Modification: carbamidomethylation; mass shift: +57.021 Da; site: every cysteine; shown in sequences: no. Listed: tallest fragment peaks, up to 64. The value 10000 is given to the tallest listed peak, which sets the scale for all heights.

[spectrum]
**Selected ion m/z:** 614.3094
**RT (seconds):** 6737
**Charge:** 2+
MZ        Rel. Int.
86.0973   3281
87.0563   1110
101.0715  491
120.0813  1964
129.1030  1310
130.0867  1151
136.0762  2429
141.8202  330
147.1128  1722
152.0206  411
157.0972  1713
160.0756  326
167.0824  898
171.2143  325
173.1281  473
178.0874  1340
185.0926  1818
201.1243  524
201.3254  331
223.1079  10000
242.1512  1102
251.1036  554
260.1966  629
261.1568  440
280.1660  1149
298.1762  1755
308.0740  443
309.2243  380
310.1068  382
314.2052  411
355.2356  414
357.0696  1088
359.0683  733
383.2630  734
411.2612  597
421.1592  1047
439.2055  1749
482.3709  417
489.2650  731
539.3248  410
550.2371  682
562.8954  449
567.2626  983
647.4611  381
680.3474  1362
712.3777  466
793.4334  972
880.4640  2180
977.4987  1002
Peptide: YSPSM[Oxidation]KSLGNK
Assignment confidence: 0.99
Chemical formula: C52H86N14O18S
Precursor mass error: +6.3 ppm
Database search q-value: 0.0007
Protein match: Tubulin monoglutamylase TTLL4 (TTLL4, Q14679)
Location: 794-804
Stretches of unproven order: Y1-S2, M5-G9
Assignments: imm. L/I at 86.0973; imm. N at 87.0563; y1-H2O at 129.1030; y1-NH3 at 130.0867; imm. Y at 136.0762; y1 at 147.1128; internal-SP-CO at 157.0972; internal-SP-H2O at 167.0824; internal-SL-CO at 173.1281; internal-SP at 185.0926; internal-SL at 201.1243; a2 at 223.1079; b2 at 251.1036; y2 at 261.1568; y9++ at 489.2650; y7 at 793.4334; y8 at 880.4640; y9 at 977.4987

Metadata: Species sampled: Homo sapiens. The sample was digested using trypsin. Note that the data were acquired on Q Exactive with HCD fragmentation.